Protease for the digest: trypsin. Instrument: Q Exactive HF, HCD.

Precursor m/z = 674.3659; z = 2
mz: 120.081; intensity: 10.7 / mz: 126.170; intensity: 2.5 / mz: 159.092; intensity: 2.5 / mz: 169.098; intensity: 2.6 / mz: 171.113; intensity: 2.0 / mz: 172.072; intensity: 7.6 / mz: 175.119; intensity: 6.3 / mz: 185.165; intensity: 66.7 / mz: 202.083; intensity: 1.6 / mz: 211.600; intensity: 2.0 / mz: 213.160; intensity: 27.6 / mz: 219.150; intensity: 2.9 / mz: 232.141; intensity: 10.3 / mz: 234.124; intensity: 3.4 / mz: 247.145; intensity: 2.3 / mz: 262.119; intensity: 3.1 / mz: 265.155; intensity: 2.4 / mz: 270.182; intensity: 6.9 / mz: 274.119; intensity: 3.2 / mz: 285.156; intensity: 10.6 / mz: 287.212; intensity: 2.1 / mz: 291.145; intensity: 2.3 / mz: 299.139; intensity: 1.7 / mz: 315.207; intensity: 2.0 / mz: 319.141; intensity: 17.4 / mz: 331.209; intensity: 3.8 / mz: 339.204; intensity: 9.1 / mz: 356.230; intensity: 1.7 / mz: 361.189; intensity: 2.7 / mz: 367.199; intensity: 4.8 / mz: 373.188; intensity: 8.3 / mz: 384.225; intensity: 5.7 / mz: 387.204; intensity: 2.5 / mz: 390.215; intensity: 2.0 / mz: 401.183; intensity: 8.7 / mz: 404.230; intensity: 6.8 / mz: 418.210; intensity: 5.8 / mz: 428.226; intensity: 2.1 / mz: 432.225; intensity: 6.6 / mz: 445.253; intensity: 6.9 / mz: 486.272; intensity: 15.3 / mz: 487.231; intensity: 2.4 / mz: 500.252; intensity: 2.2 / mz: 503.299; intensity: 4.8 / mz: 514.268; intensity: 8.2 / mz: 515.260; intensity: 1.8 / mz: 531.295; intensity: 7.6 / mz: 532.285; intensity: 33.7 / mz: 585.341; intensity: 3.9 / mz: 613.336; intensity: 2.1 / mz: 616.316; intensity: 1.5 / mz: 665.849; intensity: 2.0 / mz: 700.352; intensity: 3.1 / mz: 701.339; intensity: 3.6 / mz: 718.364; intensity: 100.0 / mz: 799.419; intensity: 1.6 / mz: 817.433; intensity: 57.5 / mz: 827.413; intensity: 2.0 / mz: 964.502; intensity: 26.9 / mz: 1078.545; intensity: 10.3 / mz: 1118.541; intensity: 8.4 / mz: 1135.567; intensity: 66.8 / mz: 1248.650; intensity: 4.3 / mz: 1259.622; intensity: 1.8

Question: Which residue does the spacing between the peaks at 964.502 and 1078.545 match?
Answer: The match is asparagine (N): gap 114.043, residue mass 114.043.

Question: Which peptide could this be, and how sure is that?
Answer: VLGNFVWSNVGR
Chance of being right: 99%

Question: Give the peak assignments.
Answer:
* 175.119 = y1+
* 232.141 = y2+
* 331.209 = y3+
* 445.253 = y4+
* 532.285 = y5+
* 718.364 = y6+
* 817.433 = y7+
* 964.502 = y8+
* 1078.545 = y9+
* 1135.567 = y10+
* 1248.650 = y11+
* 213.160 = b2+
* 270.182 = b3+
* 384.225 = b4+
* 531.295 = b5+
* 428.226 = y4-NH3+
* 515.260 = y5-NH3+
* 700.352 = y6-H2O+
* 701.339 = y6-NH3+
* 1118.541 = y10-NH3+
* 616.316 = y11-NH3++
* 367.199 = b4-NH3+
* 514.268 = b5-NH3+
* 613.336 = b6-NH3+
* 799.419 = b7-NH3+
* 185.165 = a2+
* 356.230 = a4+
* 503.299 = a5+
* 665.849 = precursor-NH3++
* 171.113 = internal-LG
* 172.072 = internal-GN
* 202.083 = internal-SN
* 219.150 = internal-FV-CO
* 234.124 = internal-NF-CO
* 247.145 = internal-FV
* 262.119 = internal-NF
* 274.119 = internal-WS
* 285.156 = internal-LGN
* 319.141 = internal-GNF
* 361.189 = internal-NFV
* 373.188 = internal-VWS
* 418.210 = internal-GNFV
* 432.225 = internal-LGNF
* 487.231 = internal-VWSN
* 120.081 = imm F
* 159.092 = imm W

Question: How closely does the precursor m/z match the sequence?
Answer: The computed m/z is 674.3620; the error is therefore +5.7 ppm.

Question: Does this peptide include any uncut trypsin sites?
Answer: None were missed.

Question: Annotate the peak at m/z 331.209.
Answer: You are looking at y3+ at m/z 331.209, which corresponds to the last 3 residues (VGR), charge 1+.

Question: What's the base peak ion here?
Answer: At m/z 718.364 the ion is y6+, which denotes the last 6 residues (WSNVGR), charge 1+.